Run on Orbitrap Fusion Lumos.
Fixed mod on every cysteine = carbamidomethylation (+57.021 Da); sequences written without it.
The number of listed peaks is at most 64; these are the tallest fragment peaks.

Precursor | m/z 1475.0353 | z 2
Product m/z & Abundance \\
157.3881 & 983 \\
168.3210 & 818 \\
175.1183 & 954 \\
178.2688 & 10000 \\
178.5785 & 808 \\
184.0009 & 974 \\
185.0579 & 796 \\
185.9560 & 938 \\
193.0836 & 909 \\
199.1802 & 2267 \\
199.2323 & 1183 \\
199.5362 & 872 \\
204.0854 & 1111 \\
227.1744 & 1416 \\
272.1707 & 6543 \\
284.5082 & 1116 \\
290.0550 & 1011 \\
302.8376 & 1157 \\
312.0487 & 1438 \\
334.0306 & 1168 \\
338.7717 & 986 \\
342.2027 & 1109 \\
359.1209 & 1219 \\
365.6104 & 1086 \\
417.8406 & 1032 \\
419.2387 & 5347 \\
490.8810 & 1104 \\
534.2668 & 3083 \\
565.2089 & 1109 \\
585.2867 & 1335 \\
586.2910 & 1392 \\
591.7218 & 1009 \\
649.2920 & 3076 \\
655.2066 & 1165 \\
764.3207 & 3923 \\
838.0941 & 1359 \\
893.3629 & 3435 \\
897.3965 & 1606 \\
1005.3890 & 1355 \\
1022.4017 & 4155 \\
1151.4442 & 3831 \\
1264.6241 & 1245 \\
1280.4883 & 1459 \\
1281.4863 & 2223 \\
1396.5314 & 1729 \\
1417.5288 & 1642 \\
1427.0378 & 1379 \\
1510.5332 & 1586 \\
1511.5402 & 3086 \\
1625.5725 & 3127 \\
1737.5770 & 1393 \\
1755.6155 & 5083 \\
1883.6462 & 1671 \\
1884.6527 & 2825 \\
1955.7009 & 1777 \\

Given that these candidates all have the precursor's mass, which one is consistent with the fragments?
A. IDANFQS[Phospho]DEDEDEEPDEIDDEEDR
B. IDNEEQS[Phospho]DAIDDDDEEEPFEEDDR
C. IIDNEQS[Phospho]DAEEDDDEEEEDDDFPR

Choose C, IIDNEQS[Phospho]DAEEDDDEEEEDDDFPR. b and y ions matched to peaks: 1 for A, 1 for B and 16 for C.

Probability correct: 99%
Fragment assignments: y2 (272.1707) | y3 (419.2387) | y8 (1022.4017) | y6 (764.3207) | y9 (1151.4442) | y7 (893.3629) | y13 (1625.5725) | y4 (534.2668) | y5 (649.2920) | y15 isotope (1884.6527) | a2 (199.1802) | y10 isotope (1281.4863) | y15 (1883.6462) | b8-H3PO4 (897.3965) | y12 (1510.5332) | y10 (1280.4883) | b2 (227.1744) | y14-NH3 (1737.5770) | b5 (585.2867) | DNE internal (359.1209) | b3 (342.2027) | y1 (175.1183)